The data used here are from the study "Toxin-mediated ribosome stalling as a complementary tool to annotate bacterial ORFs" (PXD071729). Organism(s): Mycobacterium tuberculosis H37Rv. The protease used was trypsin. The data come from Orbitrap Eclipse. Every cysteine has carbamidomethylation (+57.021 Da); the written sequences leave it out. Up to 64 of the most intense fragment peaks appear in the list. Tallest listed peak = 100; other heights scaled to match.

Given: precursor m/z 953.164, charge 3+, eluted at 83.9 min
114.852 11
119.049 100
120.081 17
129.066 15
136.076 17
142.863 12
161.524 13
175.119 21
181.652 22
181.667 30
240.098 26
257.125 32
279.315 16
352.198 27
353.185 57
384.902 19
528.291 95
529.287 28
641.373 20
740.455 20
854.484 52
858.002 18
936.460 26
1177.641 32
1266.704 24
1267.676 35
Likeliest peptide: QQLAPGQM[Oxidation]VHGIVTDGGQAVNVIPGQAR [90%]
Modifications: oxidation on M8
Molecular formula: C121H201N39O39S
Marked peaks:
175.119,y1
528.291,y5
641.373,y6
854.484,y8
1266.704,y13
257.125,b2
240.098,b2-NH3
352.198,b3-H2O
353.185,b3-NH3